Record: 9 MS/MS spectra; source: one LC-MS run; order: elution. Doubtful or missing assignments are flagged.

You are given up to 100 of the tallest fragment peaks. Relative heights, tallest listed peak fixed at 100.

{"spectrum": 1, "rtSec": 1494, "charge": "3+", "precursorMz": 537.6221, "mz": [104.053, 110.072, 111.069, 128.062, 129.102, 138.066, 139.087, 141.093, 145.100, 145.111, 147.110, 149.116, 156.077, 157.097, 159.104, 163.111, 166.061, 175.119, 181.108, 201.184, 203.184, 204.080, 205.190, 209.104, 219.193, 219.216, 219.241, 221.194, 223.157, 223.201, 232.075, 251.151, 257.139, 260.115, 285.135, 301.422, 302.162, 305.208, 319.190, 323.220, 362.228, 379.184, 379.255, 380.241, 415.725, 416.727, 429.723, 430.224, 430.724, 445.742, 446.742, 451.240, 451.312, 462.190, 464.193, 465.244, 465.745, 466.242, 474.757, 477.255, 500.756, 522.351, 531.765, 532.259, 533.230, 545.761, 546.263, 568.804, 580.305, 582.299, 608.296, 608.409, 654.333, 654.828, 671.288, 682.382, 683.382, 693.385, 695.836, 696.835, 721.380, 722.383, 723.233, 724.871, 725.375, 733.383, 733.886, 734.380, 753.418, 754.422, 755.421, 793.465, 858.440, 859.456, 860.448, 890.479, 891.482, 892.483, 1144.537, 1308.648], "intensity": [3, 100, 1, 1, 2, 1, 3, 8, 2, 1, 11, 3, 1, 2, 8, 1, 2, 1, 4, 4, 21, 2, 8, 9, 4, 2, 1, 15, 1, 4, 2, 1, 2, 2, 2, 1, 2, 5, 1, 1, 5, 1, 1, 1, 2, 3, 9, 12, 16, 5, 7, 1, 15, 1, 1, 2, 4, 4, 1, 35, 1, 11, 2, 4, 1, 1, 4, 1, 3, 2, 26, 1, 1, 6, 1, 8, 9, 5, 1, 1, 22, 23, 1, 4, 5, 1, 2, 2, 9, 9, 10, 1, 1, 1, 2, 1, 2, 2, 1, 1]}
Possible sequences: {"[+304.2054]-GN[+0.9840]MIHAC[+57.0215]AK[+304.2054]": 0.99}
PTMs: an iTRAQ 8-plex tag on the N-terminus, deamidation on N2, carbamidomethylation on C7 and an iTRAQ 8-plex tag on K9; Observed mass: 1609.844 Da
Assigned peaks:
y1 451.312
y2 522.351
y3 682.382
y4 753.418
y5 890.479
y5++ 445.742
b1 362.228
b2 477.255
b3 608.296
b4 721.380
b5 858.440
b5++ 429.723
b6++ 465.244
a3 580.305
a4 693.385
int. HA-CO 181.108
int. AC[+57.0215]-CO 204.080
int. HA 209.104
int. AC[+57.0215] 232.075
imm M 104.053
imm H 110.072
cleaved tag 305.208

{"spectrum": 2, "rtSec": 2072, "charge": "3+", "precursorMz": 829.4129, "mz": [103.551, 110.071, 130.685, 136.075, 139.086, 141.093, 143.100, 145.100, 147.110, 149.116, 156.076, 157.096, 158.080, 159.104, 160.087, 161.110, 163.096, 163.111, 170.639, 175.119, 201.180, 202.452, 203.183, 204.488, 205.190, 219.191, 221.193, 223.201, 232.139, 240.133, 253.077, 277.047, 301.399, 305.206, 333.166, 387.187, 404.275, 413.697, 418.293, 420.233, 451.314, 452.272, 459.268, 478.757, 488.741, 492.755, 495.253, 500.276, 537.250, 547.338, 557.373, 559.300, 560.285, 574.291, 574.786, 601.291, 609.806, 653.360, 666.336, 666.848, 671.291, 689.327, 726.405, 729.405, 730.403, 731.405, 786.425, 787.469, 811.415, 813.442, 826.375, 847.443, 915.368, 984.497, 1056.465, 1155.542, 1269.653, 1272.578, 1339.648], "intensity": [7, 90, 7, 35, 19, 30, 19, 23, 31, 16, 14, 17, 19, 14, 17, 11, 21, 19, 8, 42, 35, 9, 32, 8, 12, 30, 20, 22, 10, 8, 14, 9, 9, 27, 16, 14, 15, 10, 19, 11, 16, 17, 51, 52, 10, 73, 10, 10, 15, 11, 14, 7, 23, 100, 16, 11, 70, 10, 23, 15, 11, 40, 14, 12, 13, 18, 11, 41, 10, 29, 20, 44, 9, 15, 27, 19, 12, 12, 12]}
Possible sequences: {"[+304.2054]-LEGQN[+0.9840]HYALVTEHN[+0.9840]DLGGGR": 0.85, "[+304.2054]-LEGQ[+0.9840]NHYALVTEHN[+0.9840]DLGGGR": 0.10}
The doubt is over which residue is modified.
PTMs: an iTRAQ 8-plex tag on the N-terminus, deamidation on N5 and deamidation on N14; Observed mass: 2485.217 Da
Assigned peaks (top candidate):
y1 175.119
y2 232.139
y5 459.268
y6 574.291
y7 689.327
y8 826.375
y8++ 413.697
y10 1056.465
y11 1155.542
y13 1339.648
b1 418.293
b2 547.338
b5 847.443
b6 984.497
b6++ 492.755
b8++ 609.806
b9++ 666.336
b8-NH3++ 601.291
imm H 110.071
imm Y 136.075

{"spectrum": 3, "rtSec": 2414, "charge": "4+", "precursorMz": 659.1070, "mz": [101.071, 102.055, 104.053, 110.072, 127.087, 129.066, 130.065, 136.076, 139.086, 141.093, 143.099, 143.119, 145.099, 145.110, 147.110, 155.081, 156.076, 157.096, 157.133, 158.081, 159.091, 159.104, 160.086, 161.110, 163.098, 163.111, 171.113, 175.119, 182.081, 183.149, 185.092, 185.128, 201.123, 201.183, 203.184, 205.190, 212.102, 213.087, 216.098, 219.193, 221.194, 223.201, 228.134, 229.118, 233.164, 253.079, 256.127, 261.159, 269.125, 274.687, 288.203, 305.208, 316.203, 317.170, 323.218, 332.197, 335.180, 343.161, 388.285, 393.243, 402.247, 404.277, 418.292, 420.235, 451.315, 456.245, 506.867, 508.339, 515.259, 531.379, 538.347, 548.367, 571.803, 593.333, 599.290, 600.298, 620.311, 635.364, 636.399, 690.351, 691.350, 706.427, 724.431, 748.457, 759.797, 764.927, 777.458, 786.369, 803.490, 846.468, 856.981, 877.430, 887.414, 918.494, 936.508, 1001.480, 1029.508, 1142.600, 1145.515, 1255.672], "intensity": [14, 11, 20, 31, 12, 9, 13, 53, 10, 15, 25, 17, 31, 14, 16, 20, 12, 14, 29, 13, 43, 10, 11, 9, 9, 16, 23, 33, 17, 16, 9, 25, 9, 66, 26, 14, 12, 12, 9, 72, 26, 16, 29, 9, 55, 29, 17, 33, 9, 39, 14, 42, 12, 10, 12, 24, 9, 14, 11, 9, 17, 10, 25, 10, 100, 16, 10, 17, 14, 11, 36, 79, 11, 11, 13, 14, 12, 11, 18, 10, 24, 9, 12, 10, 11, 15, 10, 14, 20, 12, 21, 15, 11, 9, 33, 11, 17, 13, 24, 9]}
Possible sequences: {"IADSFRPNQILAGQTMSPGTPK[+304.2054]": 0.90}
PTMs: an iTRAQ 8-plex tag on K22; Observed mass: 2632.399 Da
Assigned peaks:
y1 451.315
y2 548.367
y2++ 274.687
y4 706.427
y5 803.490
y5++ 402.247
b2 185.128
b6 690.351
b9 1029.508
b9++ 515.259
b10 1142.600
b10++ 571.803
b11 1255.672
y3-H2O++ 316.203
y5-H2O++ 393.243
a2 157.133
int. PGT 256.127
int. SPGT 343.161
imm Q 101.071
imm M 104.053
cleaved tag 305.208

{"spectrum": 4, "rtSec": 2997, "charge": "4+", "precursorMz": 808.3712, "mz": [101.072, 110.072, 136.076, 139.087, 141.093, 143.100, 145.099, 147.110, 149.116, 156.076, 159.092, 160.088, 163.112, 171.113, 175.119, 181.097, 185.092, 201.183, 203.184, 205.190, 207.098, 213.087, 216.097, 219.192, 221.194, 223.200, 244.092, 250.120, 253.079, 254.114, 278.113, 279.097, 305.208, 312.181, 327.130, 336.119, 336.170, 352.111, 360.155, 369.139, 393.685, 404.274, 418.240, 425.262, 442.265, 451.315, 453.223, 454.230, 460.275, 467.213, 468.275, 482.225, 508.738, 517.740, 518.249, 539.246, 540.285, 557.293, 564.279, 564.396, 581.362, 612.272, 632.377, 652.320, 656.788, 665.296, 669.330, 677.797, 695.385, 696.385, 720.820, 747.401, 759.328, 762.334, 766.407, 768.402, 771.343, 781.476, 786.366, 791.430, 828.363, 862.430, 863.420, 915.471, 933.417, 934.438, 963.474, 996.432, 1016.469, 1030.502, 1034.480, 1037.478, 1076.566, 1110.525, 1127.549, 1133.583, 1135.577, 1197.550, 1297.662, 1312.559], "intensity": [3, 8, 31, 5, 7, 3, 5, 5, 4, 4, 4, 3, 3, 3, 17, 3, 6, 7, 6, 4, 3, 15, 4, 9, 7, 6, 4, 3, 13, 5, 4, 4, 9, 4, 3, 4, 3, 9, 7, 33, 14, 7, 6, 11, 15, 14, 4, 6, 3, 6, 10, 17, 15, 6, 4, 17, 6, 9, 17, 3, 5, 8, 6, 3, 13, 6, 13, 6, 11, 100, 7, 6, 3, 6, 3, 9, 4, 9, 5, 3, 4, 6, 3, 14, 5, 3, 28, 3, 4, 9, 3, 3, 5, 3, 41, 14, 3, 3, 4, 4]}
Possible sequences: {"[+304.2054]-HN[+0.9840]NDFTYDQTNYDGLPDFVEDLHR": 0.90, "[+304.2054]-HNN[+0.9840]DFTYDQTNYDGLPDFVEDLHR": 0.10}
The doubt is over which residue is modified.
PTMs: an iTRAQ 8-plex tag on the N-terminus and deamidation on N2; Observed mass: 3229.456 Da
Assigned peaks (top candidate):
y1 175.119
y2 312.181
y3 425.262
y4 540.285
y5 669.330
y6 768.402
y7 915.471
y8 1030.502
y9 1127.549
y9++ 564.279
y11 1297.662
b1 442.265
b2 557.293
b3++ 336.170
b4 786.366
b4++ 393.685
b5++ 467.213
b6 1034.480
b6++ 517.740
b7 1197.550
b8 1312.559
b8++ 656.788
b9++ 720.820
b10++ 771.343
b11++ 828.363
y9-NH3 1110.525
b6-H2O 1016.469
b6-H2O++ 508.738
b10-H2O++ 762.334
int. YDG 336.119
int. PDF 360.155
imm Q 101.072
imm H 110.072
imm Y 136.076

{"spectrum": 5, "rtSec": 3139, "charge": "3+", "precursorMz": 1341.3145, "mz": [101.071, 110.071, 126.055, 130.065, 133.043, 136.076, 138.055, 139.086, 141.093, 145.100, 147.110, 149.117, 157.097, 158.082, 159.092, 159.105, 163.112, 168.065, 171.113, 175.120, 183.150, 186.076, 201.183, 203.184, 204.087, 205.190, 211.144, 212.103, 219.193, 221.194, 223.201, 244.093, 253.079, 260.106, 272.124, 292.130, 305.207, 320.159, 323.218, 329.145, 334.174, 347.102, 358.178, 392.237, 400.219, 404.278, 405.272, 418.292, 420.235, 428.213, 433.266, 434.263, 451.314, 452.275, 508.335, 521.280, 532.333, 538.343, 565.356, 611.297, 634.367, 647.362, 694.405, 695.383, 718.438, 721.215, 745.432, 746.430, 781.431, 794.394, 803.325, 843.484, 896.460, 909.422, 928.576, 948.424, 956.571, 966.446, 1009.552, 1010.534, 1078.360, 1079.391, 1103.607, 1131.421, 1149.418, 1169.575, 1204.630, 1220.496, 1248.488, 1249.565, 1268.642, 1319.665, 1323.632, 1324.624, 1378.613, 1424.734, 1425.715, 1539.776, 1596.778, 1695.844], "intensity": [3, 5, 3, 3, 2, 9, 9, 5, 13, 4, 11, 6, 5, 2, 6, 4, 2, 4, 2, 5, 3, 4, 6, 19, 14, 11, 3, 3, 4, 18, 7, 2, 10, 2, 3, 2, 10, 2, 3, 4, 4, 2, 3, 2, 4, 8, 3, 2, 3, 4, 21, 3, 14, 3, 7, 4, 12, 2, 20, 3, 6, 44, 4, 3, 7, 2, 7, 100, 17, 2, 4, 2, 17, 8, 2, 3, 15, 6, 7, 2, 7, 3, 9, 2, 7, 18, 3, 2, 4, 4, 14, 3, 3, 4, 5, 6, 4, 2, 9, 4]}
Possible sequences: {"[+304.2054]-QVDVPIM[+15.9949]TN[+0.9840]DDC[+57.0215]NAVYGIVGN[+0.9840]GVVC[+57.0215]IDSEGGK[+304.2054]": 0.55, "[+304.2054]-QVDVPIM[+15.9949]TNDDC[+57.0215]NAVYGIVGN[+0.9840]GVVC[+57.0215]IDSEGGK[+304.2054] with an M+1 precursor": 0.20, "[+304.2054]-QVDVPIM[+15.9949]TNDDC[+57.0215]N[+0.9840]AVYGIVGN[+0.9840]GVVC[+57.0215]IDSEGGK[+304.2054]": 0.15}
Observed mass: 4020.922 Da
Assigned peaks (top candidate):
y1 451.314
y2 508.335
y3 565.356
y4 694.405
y5 781.431
y6 896.460
y7 1009.552
y8 1169.575
y9 1268.642
y11 1424.734
y12 1539.776
y13 1596.778
y14 1695.844
b1 433.266
b2 532.333
b3 647.362
b4 746.430
b5 843.484
b6 956.571
b7 1103.607
b9 1319.665
a1 405.272
a4 718.438
a6 928.576
int. VG 157.097
int. AV 171.113
int. PI-CO 183.150
int. PI 211.144
int. EGG 244.093
int. VC[+57.0215] 260.106
int. VGN[+0.9840] 272.124
int. VYG 320.159
int. VGN[+0.9840]G 329.145
int. AVY 334.174
int. PIM[+15.9949] 358.178
imm Q 101.071
imm C(cam) 133.043
imm Y 136.076

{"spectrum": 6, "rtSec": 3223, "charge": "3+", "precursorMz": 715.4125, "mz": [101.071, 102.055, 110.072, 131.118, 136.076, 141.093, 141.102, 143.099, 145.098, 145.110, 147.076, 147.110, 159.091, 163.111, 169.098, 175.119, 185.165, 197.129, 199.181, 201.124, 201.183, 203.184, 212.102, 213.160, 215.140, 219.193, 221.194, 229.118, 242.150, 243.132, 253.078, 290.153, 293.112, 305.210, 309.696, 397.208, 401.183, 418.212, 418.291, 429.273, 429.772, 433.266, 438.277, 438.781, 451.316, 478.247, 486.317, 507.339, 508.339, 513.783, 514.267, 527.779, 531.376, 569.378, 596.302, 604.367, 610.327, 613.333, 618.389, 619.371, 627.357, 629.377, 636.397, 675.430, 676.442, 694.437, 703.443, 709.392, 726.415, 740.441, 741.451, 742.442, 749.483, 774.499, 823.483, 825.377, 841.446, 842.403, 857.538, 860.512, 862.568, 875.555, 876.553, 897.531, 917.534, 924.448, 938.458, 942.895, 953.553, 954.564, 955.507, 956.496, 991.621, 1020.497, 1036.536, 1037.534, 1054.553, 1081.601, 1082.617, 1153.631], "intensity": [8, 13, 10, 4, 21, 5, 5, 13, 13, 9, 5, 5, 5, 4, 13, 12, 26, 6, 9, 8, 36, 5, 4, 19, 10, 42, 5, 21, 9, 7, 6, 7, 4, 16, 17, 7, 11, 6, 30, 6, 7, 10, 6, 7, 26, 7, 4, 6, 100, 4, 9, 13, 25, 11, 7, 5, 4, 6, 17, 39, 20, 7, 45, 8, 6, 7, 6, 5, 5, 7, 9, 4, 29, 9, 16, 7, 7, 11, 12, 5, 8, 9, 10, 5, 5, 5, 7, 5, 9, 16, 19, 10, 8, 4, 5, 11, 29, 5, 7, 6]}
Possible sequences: {"IVTANNLDNVVEIIQGK[+304.2054]": 0.99}
PTMs: an iTRAQ 8-plex tag on K17; Observed mass: 2143.216 Da
Assigned peaks:
y1 451.316
y2 508.339
y3 636.397
y4 749.483
y5 862.568
y6 991.621
y12++ 823.483
b2 213.160
b6 613.333
b7 726.415
b8 841.446
b10 1054.553
b11 1153.631
y3-H2O 618.389
y3-NH3 619.371
b6-NH3 596.302
b7-NH3 709.392
b9-NH3 938.458
b10-H2O 1036.536
b10-NH3 1037.534
a2 185.165
imm Q 101.071
imm E 102.055

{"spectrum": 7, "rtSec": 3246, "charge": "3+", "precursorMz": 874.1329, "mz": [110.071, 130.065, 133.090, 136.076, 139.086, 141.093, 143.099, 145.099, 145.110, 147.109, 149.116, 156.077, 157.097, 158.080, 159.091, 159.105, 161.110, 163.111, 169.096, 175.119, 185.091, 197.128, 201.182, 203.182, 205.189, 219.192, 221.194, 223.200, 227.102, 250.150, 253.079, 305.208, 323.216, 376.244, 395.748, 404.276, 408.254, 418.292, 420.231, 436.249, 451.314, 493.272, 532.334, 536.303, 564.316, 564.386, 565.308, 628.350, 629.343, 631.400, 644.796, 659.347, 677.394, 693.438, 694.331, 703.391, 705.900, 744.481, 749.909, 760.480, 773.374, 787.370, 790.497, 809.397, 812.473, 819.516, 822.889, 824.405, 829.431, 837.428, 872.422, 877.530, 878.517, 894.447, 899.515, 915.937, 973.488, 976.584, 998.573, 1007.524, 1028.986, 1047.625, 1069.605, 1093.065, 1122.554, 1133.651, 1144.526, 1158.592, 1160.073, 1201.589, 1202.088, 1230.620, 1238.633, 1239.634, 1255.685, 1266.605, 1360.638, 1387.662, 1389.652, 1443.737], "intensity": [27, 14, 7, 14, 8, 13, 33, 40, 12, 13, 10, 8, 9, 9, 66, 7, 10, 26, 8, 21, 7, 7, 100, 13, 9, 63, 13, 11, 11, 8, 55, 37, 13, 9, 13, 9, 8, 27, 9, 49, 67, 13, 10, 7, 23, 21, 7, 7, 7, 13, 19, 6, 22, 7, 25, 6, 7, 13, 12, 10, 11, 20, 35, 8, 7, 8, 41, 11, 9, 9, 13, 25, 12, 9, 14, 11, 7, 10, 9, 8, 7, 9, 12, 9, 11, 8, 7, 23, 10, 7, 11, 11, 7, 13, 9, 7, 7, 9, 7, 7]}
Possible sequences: none found
Observed mass: 2619.377 Da

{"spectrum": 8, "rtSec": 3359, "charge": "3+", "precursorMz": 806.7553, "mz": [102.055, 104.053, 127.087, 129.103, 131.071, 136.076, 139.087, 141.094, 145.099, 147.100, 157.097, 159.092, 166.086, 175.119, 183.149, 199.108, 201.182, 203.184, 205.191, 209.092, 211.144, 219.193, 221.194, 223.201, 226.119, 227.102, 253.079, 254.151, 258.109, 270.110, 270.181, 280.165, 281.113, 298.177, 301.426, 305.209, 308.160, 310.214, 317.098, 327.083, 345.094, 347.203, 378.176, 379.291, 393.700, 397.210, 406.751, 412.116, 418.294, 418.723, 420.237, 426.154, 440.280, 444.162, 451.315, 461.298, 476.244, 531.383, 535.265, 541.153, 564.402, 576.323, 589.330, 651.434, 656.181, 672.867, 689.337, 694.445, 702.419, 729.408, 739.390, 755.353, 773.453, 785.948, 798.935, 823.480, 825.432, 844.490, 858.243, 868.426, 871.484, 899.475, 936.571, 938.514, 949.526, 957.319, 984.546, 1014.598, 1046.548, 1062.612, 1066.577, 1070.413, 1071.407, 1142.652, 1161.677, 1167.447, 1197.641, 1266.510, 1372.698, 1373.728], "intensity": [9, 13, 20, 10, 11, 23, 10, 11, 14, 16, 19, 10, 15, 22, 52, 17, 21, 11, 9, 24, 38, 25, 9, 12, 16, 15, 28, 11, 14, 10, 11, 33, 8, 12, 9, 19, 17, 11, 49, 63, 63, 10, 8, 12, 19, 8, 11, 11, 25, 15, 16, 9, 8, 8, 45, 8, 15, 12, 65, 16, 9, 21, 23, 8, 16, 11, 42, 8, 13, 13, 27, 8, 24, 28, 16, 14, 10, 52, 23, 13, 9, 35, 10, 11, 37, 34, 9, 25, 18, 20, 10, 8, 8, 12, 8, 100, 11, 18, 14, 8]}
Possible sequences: {"[+304.2054]-DDPGPLFN[+0.9840]N[+0.9840]GAGIAALLETAR": 0.55, "[+304.2054]-DDPGPLFNN[+0.9840]GAGIAALLETAR with an M+1 precursor": 0.40}
A deamidated peptide is hard to tell from a heavier isotope of the unmodified one.
Observed mass: 2417.244 Da
Assigned peaks (top candidate):
y1 175.119
y3 347.203
y4 476.244
y5 589.330
y6 702.419
y7 773.453
y8 844.490
y10 1014.598
y12 1142.652
y14 1372.698
b1 420.237
b2 535.265
b4 689.337
b6 899.475
b7 1046.548
a6 871.484
int. DPG 270.110
imm E 102.055

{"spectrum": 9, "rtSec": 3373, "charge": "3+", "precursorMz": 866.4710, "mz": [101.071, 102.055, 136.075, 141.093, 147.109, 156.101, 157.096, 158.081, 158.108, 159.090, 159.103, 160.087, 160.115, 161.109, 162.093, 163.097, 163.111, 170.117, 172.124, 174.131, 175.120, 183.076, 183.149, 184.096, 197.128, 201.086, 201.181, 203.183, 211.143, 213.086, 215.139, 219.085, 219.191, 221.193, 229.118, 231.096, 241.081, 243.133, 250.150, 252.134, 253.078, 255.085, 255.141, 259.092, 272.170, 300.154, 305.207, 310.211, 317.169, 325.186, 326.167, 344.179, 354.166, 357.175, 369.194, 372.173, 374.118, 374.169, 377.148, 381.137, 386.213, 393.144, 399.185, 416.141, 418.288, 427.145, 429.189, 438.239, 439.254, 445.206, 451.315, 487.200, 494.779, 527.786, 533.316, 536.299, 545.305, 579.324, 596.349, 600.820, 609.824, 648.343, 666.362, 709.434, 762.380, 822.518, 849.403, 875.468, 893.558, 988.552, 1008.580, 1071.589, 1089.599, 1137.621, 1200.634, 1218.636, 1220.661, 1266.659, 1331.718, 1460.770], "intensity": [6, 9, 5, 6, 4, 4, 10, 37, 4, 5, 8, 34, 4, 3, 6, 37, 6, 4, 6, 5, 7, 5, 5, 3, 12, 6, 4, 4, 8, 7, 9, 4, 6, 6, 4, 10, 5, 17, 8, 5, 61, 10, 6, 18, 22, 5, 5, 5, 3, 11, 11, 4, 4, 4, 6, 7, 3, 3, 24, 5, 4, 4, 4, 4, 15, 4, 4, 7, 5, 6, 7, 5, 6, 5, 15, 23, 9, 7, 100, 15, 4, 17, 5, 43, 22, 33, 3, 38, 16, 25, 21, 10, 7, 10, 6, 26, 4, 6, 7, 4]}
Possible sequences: {"[+304.2054]-LDN[+0.9840]NLLTELEEN[+0.9840]AIIPLNPR": 0.98}
PTMs: an iTRAQ 8-plex tag on the N-terminus, deamidation on N3 and deamidation on N12; Observed mass: 2596.391 Da
Assigned peaks:
y1 175.120
y2 272.170
y3 386.213
y4++ 250.150
y5 596.349
y6 709.434
y7 822.518
y8 893.558
y9 1008.580
y10 1137.621
y11 1266.659
b1 418.288
b2 533.316
b3 648.343
b4 762.380
b5 875.468
b6 988.552
b7 1089.599
b8 1218.636
b9 1331.718
b10 1460.770
y2-NH3 255.141
y3-NH3 369.194
y5-NH3 579.324
b7-H2O 1071.589
b8-H2O 1200.634
int. IP-CO 183.149
int. LT-H2O 197.128
int. IP 211.143
int. TE-H2O 213.086
int. LT 215.139
int. TE 231.096
int. EE-H2O 241.081
int. EL 243.133
int. EE 259.092
int. N[+0.9840]AI 300.154
int. PLN 325.186
int. LTE-H2O 326.167
int. LTE 344.179
int. ELE-H2O 354.166
int. ELE 372.173
int. EEN[+0.9840] 374.118
int. LEEN[+0.9840] 487.200
imm E 102.055

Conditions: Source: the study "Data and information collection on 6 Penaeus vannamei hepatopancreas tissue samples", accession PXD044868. The sample derives from Penaeus vannamei. Conditions of this sample: material: hepatopancreas; treatment: white spot syndrome virus infection; time: 12 h post infection. The enzyme used for digestion was trypsin. Which instrument? Q Exactive HF.